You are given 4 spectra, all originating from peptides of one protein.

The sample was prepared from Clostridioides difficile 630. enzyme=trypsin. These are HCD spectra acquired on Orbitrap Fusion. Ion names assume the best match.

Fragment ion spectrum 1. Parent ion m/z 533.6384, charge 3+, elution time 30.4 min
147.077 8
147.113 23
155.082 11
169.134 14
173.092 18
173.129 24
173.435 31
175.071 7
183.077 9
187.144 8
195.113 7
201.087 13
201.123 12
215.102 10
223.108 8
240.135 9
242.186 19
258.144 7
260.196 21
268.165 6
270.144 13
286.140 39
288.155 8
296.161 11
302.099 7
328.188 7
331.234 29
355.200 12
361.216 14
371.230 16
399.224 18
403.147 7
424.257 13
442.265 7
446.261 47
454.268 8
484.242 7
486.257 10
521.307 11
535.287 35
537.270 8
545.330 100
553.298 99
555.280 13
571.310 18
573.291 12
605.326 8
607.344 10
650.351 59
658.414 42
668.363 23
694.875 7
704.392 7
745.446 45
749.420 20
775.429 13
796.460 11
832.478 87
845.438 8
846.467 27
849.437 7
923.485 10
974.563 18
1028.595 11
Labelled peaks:
545.330,y5+
553.298,b5-H2O+
832.478,y8+
650.351,b6-H2O+
446.261,y4+
745.446,y7+
658.414,y6+
286.140,int(VDA)
331.234,y3+
173.129,int(SI-CO)
147.113,y1+
668.363,b6+
260.196,y2+
749.420,b7-H2O+
242.186,y2-H2O+
399.224,int(IVDA)
173.092,a2+
571.310,b5+
371.230,int(LKE)
270.144,int(SSI-H2O)
201.087,b2+
424.257,b4-H2O+
201.123,int(SI)
355.200,int(KEP)
1028.595,y10+
296.161,b3-H2O+
215.102,int(VD)
923.485,b9-H2O+
183.077,b2-H2O+
240.135,int(KE-H2O)
147.077,int(SS-CO)
288.155,int(SSI)
454.268,int(KEPV)
258.144,int(KE)
328.188,int(IVD)
175.071,int(SS)
442.265,b4+
Sequence: EALKEPVSSIVDAIK
Reliability: secure
Other candidates: none in contention

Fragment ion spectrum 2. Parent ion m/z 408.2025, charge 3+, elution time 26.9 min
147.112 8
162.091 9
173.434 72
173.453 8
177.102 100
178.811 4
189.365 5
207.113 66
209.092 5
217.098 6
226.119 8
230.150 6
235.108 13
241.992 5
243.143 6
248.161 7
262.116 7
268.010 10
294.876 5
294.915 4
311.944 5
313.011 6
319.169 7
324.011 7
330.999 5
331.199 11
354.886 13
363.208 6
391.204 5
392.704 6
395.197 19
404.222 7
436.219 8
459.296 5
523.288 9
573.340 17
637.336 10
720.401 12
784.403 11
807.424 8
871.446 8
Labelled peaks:
177.102,a2+
395.197,y3+
720.401,y6-CH4SO+
784.403,y6+
331.199,y3-CH4SO+
637.336,y5+
523.288,y4+
871.446,y7+
436.219,y7++
147.112,y1+
248.161,y2+
404.222,y7-CH4SO++
319.169,y5++
230.150,y2-H2O+
392.704,y6++
Sequence: GFFSFNKM[Oxidation]TK
Reliability: secure
Other candidates: none in contention

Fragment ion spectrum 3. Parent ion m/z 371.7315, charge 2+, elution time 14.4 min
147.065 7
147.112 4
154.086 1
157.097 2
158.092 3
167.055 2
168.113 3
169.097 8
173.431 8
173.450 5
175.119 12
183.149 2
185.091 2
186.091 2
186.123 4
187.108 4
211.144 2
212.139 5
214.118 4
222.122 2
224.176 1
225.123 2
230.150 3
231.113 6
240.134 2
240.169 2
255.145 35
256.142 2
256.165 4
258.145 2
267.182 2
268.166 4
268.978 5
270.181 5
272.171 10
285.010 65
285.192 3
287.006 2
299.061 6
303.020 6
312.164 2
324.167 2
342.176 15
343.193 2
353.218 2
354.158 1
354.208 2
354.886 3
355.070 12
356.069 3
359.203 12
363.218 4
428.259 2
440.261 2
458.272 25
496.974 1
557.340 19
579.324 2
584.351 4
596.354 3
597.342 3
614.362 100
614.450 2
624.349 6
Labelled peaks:
614.362,y6+
255.145,y2-NH3+
458.272,y4+
557.340,y5+
342.176,y3-NH3+
359.203,y3+
175.119,y1+
272.171,y2+
169.097,b2-NH3+
186.123,b2+
363.218,precursor-NH3++
256.165,int(GVV)
187.108,int(VS)
268.166,b3-NH3+
158.092,y1-NH3+
168.113,b2-H2O+
285.192,b3+
596.354,y6-H2O+
157.097,int(GV)
440.261,y4-H2O+
267.182,b3-H2O+
185.091,int(SP)
Sequence: KGVVSPR
Reliability: secure
Other candidates: none in contention

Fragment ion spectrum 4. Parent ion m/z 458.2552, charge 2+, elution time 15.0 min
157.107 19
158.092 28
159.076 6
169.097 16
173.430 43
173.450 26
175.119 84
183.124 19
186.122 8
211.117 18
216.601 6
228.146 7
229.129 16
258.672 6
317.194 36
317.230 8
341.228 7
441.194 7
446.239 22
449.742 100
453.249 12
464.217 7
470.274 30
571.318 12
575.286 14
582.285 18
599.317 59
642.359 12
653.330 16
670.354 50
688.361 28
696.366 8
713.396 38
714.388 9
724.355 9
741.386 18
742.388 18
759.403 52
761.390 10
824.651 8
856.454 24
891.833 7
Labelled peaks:
449.742,precursor-NH3++
175.119,y1+
599.317,b5+
759.403,y7+
670.354,b6+
713.396,a7+
317.194,y3+
470.274,b4+
158.092,y1-NH3+
688.361,y6+
446.239,y4+
157.107,y1-H2O+
742.388,y7-NH3+
741.386,b7+
211.117,b2-NH3+
582.285,b5-NH3+
653.330,b6-NH3+
229.129,y2-NH3+
575.286,y5+
571.318,a5+
453.249,b4-NH3+
642.359,a6+
724.355,b7-NH3+
341.228,b3+
228.146,b2+
Sequence: RAIEEAAR
Reliability: secure
Other candidates: none in contention

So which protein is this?
Cell shape-determining protein MreB (mreB2, Q18B05).

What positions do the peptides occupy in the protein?
GFFSFNKMTK (11-20), KGVVSPR (107-113), RAIEEAAR (128-135), EALKEPVSSIVDAIK (262-276).

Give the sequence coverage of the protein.
11% (40 of 353 residues).